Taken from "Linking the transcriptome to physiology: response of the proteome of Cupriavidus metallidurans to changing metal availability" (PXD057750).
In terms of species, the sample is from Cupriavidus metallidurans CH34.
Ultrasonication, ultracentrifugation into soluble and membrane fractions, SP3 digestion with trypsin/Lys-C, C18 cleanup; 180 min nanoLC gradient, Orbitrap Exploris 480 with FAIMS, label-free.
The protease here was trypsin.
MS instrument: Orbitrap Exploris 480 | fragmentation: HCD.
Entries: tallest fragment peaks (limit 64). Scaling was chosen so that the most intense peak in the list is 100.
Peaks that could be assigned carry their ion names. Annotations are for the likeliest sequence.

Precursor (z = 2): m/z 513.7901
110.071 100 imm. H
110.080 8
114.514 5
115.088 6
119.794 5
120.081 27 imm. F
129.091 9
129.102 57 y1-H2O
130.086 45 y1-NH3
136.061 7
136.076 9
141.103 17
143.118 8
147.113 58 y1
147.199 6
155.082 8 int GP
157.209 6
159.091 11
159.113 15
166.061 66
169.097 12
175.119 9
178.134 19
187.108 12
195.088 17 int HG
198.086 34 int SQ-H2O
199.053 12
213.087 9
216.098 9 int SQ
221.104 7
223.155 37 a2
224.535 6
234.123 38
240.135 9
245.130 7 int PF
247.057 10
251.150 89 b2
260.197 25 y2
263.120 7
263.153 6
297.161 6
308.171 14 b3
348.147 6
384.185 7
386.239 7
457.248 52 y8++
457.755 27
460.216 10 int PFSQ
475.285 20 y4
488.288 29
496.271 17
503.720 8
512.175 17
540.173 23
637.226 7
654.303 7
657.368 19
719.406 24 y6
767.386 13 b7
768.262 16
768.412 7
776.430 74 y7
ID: LHGPFSQLK - 0.99
Modified residues: none; Formula: C48H75N13O12; Theoretical neutral mass: 1025.5658 Da; Mass error: -0.2 ppm; Share of listed intensity explained: 57%; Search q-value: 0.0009; Protein match: 2-dehydro-3-deoxy-phosphogluconate aldolase (eda, Q1LDZ6); Position in protein: 149-157; Specificity: one end was not made by the enzyme